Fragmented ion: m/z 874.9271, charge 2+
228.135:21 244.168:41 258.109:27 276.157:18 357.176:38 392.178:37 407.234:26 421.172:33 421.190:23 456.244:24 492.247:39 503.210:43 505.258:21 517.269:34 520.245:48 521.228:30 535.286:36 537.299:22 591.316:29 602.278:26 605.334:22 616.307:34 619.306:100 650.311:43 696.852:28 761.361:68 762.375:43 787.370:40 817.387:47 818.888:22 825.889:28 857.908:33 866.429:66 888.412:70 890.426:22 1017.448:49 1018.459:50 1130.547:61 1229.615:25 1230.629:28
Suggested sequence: VQEYVIETHDQYPK (prob. 99%)
Formula: C79H117N19O26 | Share of listed intensity explained: 67% | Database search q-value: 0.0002
Fragment ions:
228.135	b2
244.168	y2
258.109	internal-QE
357.176	b3
392.178	internal-EYV
407.234	y3
421.172	internal-QEY
492.247	a4
503.210	b4-NH3
520.245	b4
535.286	y4
591.316	a5
602.278	b5-NH3
619.306	b5
650.311	y5
696.852	y11^2
761.361	y12^2
787.370	y6
888.412	y7
1017.448	y8
1018.459	y8 M+1
1130.547	y9
1229.615	y10
1230.629	y10 M+1

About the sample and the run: Taxonomy: Phocaeicola dorei CL02T00C15. Sample conditions: strain: CL02T00C15; medium: SAB+ broth. The sample was digested using trypsin. Acquisition was done on timsTOF Pro.